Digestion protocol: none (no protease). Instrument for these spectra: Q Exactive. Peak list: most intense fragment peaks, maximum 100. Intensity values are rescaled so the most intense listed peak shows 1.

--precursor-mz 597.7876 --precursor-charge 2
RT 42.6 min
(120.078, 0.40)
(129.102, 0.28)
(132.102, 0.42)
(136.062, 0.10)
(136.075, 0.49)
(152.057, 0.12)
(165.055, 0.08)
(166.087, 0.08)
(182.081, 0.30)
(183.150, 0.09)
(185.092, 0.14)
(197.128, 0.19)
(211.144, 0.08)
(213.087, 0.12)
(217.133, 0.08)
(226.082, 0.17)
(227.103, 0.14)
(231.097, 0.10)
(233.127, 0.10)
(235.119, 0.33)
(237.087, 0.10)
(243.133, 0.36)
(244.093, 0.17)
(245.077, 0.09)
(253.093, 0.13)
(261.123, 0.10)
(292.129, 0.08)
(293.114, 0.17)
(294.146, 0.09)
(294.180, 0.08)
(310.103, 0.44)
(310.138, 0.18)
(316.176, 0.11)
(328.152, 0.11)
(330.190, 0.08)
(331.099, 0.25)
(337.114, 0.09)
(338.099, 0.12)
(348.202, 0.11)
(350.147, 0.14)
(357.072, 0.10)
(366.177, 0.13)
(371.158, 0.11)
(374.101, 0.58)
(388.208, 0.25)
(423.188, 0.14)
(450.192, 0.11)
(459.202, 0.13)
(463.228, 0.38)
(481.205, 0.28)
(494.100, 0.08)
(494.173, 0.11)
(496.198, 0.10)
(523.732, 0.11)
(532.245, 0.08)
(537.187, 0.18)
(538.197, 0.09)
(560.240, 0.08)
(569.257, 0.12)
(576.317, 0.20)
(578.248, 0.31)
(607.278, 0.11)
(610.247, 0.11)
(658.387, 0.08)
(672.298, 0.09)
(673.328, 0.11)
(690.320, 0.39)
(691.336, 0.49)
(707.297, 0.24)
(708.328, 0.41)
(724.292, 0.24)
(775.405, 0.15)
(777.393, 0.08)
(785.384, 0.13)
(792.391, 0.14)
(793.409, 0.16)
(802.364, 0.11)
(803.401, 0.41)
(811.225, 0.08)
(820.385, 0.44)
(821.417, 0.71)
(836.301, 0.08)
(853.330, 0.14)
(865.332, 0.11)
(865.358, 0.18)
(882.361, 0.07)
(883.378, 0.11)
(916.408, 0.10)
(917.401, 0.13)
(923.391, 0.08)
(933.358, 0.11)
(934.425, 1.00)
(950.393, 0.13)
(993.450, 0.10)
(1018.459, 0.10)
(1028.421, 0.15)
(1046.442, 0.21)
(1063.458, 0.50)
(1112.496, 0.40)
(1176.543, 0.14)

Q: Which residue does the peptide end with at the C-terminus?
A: L/I (leucine or isoleucine).

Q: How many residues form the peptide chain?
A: 10 amino acid residues.

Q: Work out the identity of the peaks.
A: y1 +L (132.102), b2 +LP (211.144), b3 +H (348.202), b4 +D (463.228), b5 +I (576.317), b6 +D (691.336), b7 +E (820.385), b8 +N (934.425), b9 +E (1063.458), b9++ (532.245), y2-H2O (243.133), b3-H2O (330.190), b6-H2O (673.328), b7-H2O (802.364), b8-H2O (916.408), b8-NH3 (917.401), b8-NH3++ (459.202), b9-NH3 (1046.442), b9-NH3++ (523.732), a2 (183.150), a7 (792.391), internal-PHD (350.147), internal-HDI (366.177), internal-HDID (481.205), internal-PHDIDE (707.297)

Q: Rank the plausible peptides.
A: LPHDIDENEL
Assignment confidence: almost certain, 99%
Not ruled out: none found

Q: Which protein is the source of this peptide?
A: Ras GTPase-activating protein-binding protein 2 (G3BP2, Q9UN86), residues 338 to 347.

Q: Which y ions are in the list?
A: y1.